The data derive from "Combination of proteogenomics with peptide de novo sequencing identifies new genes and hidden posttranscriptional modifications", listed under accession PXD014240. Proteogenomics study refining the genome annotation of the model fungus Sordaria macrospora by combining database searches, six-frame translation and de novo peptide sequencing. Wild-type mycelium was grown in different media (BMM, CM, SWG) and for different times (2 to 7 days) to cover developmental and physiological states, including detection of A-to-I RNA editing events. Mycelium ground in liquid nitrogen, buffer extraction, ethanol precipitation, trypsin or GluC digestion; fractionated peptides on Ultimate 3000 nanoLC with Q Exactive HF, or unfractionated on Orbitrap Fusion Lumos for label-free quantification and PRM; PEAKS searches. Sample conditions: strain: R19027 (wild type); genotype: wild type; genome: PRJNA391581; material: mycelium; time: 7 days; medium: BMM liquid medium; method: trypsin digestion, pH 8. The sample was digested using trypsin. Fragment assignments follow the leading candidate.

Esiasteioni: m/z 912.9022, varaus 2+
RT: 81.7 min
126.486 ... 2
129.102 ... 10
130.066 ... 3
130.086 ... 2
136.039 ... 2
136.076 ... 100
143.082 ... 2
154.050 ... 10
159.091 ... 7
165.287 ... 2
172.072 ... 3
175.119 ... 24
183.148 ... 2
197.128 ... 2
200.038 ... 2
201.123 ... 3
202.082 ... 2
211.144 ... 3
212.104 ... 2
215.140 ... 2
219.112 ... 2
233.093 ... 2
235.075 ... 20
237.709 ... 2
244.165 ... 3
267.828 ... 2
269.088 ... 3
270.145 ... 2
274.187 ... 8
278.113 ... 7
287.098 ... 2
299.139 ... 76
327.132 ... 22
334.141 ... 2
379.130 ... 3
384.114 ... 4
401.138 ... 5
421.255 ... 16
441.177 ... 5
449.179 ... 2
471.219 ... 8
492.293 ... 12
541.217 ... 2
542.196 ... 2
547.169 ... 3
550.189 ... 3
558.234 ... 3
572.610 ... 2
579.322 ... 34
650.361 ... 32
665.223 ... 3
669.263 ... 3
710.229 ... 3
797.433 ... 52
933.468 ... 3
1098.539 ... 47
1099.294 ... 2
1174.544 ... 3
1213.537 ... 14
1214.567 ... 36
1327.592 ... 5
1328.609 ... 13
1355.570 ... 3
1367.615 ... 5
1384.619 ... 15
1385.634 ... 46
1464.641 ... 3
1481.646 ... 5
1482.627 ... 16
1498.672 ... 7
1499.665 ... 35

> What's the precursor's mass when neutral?
1823.790 Da, the result of (m/z minus 1.00728) times 2.

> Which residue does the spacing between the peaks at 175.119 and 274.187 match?
The interval measures 99.068 and matches valine (V), residue mass 99.068.

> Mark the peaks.
175.119 is y1 +R; 274.187 is y2 +V; 421.255 is y3 +F; 492.293 is y4 +A; 579.322 is y5 +S; 650.361 is y6 +A; 797.433 is y7 +F; 1098.539 is y9 +WD; 1327.592 is y11 +ND; 1384.619 is y12 +G; 1498.672 is y13 +N; 327.132 is b2 +YY; 441.177 is b3 +N; 1367.615 is y12-NH3; 1481.646 is y13-NH3; 299.139 is a2; 172.072 is int. NG; 219.112 is int. FA; 278.113 is int. YN; 287.098 is int. GND; 334.141 is int. DFA; 401.138 is int. NGND; 449.179 is int. WDF; 136.076 is immonium Y; 159.091 is immonium W

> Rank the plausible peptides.
YYNGNDWDFASAFVR
Chance of being right: 0.99
Competing matches: nothing close

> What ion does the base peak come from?
m/z 136.076 represents immonium Y, namely the immonium ion of tyrosine.

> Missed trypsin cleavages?
Count: 0.

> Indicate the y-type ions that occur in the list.
y1, y2, y3, y4, y5, y6, y7, y9, y11, y12 and y13.